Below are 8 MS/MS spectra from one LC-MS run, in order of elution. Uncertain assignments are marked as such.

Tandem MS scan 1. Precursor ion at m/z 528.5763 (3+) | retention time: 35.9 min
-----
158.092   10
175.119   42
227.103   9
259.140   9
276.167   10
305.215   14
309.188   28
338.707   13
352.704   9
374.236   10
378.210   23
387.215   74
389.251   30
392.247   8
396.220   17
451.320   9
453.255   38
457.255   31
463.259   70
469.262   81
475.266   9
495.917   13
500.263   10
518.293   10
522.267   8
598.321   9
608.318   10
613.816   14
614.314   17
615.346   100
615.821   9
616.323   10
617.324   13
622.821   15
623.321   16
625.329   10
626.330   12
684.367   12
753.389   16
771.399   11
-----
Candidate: [TMTpro]-SS[Phospho]RSS[Phospho]PELTR
Certainty: more likely than not
Other candidates: [TMTpro]-S[Phospho]SRSS[Phospho]PELTR - less likely
Same sequence; the site is what is uncertain.
Taxon: Homo sapiens
Interpreted peaks (best match): y_1-17 at 158.092; y_1 at 175.119; y_2-17 at 259.140; y_2 at 276.167; whole tag at 305.215; b_3-98(2+) at 309.188; b_4-98(2+) at 352.704; y_3 at 389.251; b_1 at 392.247; prec-98(3+) at 495.917; y_4 at 518.293; y_5-17 at 598.321; y_5 at 615.346; y_6-98 at 684.367; y_7-98 at 771.399

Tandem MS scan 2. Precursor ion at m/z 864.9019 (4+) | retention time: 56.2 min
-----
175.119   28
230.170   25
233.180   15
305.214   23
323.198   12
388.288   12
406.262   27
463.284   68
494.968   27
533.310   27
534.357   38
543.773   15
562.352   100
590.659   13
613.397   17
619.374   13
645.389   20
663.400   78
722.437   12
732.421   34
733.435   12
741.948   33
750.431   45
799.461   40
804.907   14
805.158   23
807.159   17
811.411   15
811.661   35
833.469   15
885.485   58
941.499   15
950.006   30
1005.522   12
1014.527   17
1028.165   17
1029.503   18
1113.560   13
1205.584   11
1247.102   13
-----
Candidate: [TMTpro]-TGVTSTS[Phospho]DS[Phospho]EEEGDDQEGEK[TMTpro]K[TMTpro]R
Certainty: more likely than not
Other candidates: [TMTpro]-TGVTST[Phospho]SDS[Phospho]EEEGDDQEGEK[TMTpro]K[TMTpro]R - less likely
Same sequence; the site is what is uncertain.
Taxon: Homo sapiens
Interpreted peaks (best match): y_1 at 175.119; whole tag at 305.214; b_1 at 406.262; b_2 at 463.284; y_7(3+) at 494.968; y_8(3+) at 533.310; a_3 at 534.357; b_3 at 562.352; y_10(3+) at 590.659; y_5(2+) at 613.397; int GEK[TMTpro] at 619.374; b_4-18 at 645.389; b_4 at 663.400; a_5 at 722.437; b_5-18 at 732.421; y_7-17(2+) at 733.435; y_7(2+) at 741.948; b_5 at 750.431; y_8(2+) at 799.461; b_6-18 at 833.469; y_10(2+) at 885.485; y_11-17(2+) at 941.499; y_11(2+) at 950.006; y_12-18(2+) at 1005.522; y_12(2+) at 1014.527; y_14-98(2+) at 1113.560

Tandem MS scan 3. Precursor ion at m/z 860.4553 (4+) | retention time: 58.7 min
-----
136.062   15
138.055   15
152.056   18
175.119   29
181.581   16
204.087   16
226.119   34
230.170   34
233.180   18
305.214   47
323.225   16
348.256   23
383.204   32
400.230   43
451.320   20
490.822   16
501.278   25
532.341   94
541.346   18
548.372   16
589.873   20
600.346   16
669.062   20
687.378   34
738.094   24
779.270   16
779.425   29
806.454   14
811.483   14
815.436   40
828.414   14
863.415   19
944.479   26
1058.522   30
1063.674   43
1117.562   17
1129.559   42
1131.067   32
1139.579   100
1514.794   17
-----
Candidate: [TMTpro]-VK[TMTpro]SGT[Phospho]PPRQGSITSPQANEQSVTPQR
Certainty: more likely than not
Other candidates: [TMTpro]-VK[TMTpro]SGTPPRQGSITS[Phospho]PQANEQSVTPQR - less likely; [TMTpro]-VK[TMTpro]SGTPPRQGS[Phospho]ITSPQANEQSVTPQR - less likely
Same sequence; the site is what is uncertain.
Taxon: Homo sapiens
Interpreted peaks (best match): y_1 at 175.119; int PQ at 226.119; whole tag at 305.214; y_3-17 at 383.204; y_3 at 400.230; b_4(2+) at 490.822; y_4 at 501.278; b_5-98(2+) at 532.341; y_5 at 600.346; y_6 at 687.378; y_7 at 815.436; y_15(2+) at 828.414; y_16-17(2+) at 863.415; y_8 at 944.479; y_9 at 1058.522; b_5-98 at 1063.674; y_10 at 1129.559; y_21-17(2+) at 1131.067; y_21(2+) at 1139.579

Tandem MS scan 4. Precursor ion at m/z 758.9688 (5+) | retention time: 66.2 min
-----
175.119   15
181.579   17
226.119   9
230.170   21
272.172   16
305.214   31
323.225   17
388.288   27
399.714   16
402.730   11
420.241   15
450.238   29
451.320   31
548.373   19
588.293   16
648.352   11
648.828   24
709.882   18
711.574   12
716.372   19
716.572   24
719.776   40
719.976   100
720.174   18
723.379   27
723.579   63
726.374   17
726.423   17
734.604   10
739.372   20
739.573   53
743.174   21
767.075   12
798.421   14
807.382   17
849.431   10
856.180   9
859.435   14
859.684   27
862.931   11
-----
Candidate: [TMTpro]-DLDRPES[Phospho]QS[Phospho]PK[TMTpro]RPPEDFETPSGERPR
Certainty: highly likely
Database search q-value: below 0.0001
Taxon: Homo sapiens
Interpreted peaks: y_1 at 175.119; y_2 at 272.172; whole tag at 305.214; y_7(2+) at 399.714; b_4(2+) at 402.730; b_1 at 420.241; y_8(2+) at 450.238; y_10(2+) at 588.293; b_3 at 648.352; prec-98(5+) at 739.372; prec-98(5+)+i at 739.573; y_17(3+) at 767.075; y_7 at 798.421; y_14(2+) at 807.382

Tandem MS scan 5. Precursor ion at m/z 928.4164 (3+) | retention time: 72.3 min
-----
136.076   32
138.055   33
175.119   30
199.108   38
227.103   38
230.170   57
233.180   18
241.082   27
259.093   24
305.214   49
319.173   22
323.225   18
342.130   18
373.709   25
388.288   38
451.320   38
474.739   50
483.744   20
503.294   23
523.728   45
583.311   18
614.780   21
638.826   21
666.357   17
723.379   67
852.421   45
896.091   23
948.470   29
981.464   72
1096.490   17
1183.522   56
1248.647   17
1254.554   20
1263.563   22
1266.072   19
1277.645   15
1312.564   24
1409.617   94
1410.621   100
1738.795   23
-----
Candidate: [TMTpro]-S[Phospho]RSESDLSQPESDEEGYALSGR
Certainty: about even
Other candidates: [TMTpro]-SRS[Phospho]ESDLSQPESDEEGYALSGR - less likely
Same sequence; the site is what is uncertain.
Taxon: Homo sapiens
Interpreted peaks (best match): imm. Y at 136.076; y_1 at 175.119; int PE-28 at 199.108; int PE at 227.103; int EE-18 at 241.082; int EE at 259.093; whole tag at 305.214; y_3 at 319.173; b_4-98(2+) at 373.709; b_6-98(2+) at 474.739; y_5 at 503.294; b_6(2+) at 523.728; b_8-18(2+) at 614.780; b_9-98(2+) at 638.826; y_6 at 666.357; y_7 at 723.379; y_8 at 852.421; b_6-98 at 948.470; y_9 at 981.464; y_10 at 1096.490; y_11 at 1183.522; y_12 at 1312.564; y_13 at 1409.617; y_13+i at 1410.621

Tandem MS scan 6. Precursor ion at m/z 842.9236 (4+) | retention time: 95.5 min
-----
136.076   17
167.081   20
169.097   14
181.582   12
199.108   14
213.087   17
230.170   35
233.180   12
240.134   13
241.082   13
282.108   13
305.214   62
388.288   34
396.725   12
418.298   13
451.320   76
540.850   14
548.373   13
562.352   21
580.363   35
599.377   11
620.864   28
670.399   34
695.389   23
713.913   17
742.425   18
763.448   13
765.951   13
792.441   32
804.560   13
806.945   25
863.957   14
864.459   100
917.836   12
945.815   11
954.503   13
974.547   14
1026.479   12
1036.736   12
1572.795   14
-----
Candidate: [TMTpro]-LK[TMTpro]ETC[Carbamidomethyl]VSGEDPTQGADLS[Phospho]PDEK[TMTpro]
Certainty: highly likely
Taxon: Homo sapiens
Interpreted peaks: int PT at 199.108; int DP at 213.087; whole tag at 305.214; y_4(2+) at 396.725; b_1 at 418.298; y_1 at 451.320; b_4(2+) at 540.850; y_2-18 at 562.352; y_2 at 580.363; b_5(2+) at 620.864; b_6(2+) at 670.399; y_3 at 695.389; b_7(2+) at 713.913; b_8(2+) at 742.425; y_4 at 792.441; b_9(2+) at 806.945; b_10(2+) at 864.459; b_12-18(2+) at 954.503; y_6-98 at 974.547

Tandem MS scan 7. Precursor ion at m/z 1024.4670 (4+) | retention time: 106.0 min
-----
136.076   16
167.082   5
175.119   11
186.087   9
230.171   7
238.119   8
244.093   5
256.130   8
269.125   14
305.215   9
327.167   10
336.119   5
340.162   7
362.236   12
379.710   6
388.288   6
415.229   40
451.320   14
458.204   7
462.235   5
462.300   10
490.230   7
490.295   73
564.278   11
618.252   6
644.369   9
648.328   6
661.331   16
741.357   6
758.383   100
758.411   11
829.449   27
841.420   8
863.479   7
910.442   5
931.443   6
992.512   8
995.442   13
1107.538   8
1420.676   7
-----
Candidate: [TMTpro]-GQPGNAYDGAGQPSAAYLSM[Oxidation]SQGAVANANST[Phospho]PPPYER
Certainty: more likely than not
Other candidates: [TMTpro]-GQPGNAYDGAGQPSAAY[Phospho]LSM[Oxidation]SQGAVANANSTPPPYER - less likely; [TMTpro]-GQPGNAYDGAGQPS[Phospho]AAYLSM[Oxidation]SQGAVANANSTPPPYER - less likely
Same sequence; the site is what is uncertain.
Interpreted peaks (best match): imm. Y at 136.076; y_1 at 175.119; int NA at 186.087; int PSA-18 at 238.119; int DGA at 244.093; int PSA at 256.130; int PGN at 269.125; whole tag at 305.215; int PSAA at 327.167; int YDG at 336.119; int PGNA at 340.162; b_1 at 362.236; a_2 at 462.300; int PSAAY at 490.230; b_2 at 490.295; y_4 at 564.278; int PGNAYD at 618.252; b_4 at 644.369; y_5 at 661.331; y_6-17 at 741.357; y_6 at 758.383; b_5 at 758.411; b_6 at 829.449; y_7-98 at 841.420; b_7 at 992.512; b_8 at 1107.538; b_12 at 1420.676

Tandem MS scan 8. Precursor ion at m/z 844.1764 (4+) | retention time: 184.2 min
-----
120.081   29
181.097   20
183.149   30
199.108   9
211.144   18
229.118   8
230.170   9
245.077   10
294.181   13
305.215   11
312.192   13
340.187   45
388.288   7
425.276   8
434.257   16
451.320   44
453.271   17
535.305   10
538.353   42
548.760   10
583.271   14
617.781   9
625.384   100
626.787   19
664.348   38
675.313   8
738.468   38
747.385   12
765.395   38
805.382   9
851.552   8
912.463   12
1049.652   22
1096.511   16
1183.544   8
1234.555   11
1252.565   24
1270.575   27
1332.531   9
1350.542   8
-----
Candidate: [TMTpro]-ETETFS[Phospho]DSSPIEIIDEFPTLISSK[TMTpro]
Certainty: highly likely
Other candidates: [TMTpro]-ETETFSDSS[Phospho]PIEIIDEFPTLISSK[TMTpro] - less likely
Same sequence; the site is what is uncertain.
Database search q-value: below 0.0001
Taxon: Homo sapiens
Interpreted peaks (best match): imm. F at 120.081; int PT-18 at 181.097; int PI-28 at 183.149; int PT at 199.108; int PI at 211.144; int ID at 229.118; int DE at 245.077; int PTL-18 at 294.181; whole tag at 305.215; int PTL at 312.192; int PIE at 340.187; int PTLI at 425.276; b_1 at 434.257; y_1 at 451.320; int PIEI at 453.271; b_2 at 535.305; y_2 at 538.353; y_3 at 625.384; b_3 at 664.348; y_4 at 738.468; b_4-18 at 747.385; b_4 at 765.395; y_5 at 851.552; b_5 at 912.463; y_7 at 1049.652; b_7-98 at 1096.511; b_8-98 at 1183.544; b_9-98 at 1270.575; b_9-18 at 1350.542

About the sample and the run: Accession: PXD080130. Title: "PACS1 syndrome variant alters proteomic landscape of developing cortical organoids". The sample material stems from Homo sapiens. Experimental condition: material: cortical organoids. The digesting enzyme was trypsin. Data were collected with HCD fragmentation on Orbitrap Fusion Lumos.